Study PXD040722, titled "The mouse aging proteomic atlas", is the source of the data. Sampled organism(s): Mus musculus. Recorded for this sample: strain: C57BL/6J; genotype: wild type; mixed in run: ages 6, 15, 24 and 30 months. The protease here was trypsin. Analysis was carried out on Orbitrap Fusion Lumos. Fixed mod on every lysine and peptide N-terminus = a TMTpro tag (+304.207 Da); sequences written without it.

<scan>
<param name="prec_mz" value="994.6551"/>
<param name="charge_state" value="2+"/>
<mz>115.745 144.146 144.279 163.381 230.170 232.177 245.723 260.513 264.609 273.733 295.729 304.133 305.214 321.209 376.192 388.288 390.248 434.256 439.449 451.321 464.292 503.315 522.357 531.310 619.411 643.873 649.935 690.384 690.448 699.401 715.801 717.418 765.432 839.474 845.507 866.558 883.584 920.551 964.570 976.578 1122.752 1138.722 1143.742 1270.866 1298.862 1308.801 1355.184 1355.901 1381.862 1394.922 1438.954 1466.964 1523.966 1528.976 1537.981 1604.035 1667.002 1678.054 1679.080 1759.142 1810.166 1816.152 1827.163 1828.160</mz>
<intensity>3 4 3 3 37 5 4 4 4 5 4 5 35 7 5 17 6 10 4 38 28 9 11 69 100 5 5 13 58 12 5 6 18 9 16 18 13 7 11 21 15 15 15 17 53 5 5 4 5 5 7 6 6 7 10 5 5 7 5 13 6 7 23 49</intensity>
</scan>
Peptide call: EKKPAAK
ID confidence: 85%
Runners-up: none of these (prob. 15%)
Mods: only the fixed ones | Chemical formula: C66[13C]28H162N14[15N]8O22 | Mass error: +1.0 ppm | Matched intensity: 30% | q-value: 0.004 | Protein: Large ribosomal subunit protein eL6 (Rpl6, P47911) | Observed mass: 1987.296 Da
Annotated peaks: 305.21 = intact tag; 434.26 = b1; 451.32 = y1; 522.36 = y2; 690.45 = y4; 866.56 = b2; 1122.75 = y5; 1270.87 = a3; 1298.86 = b3; 1438.95 = a5; 1466.96 = b5; 1537.98 = b6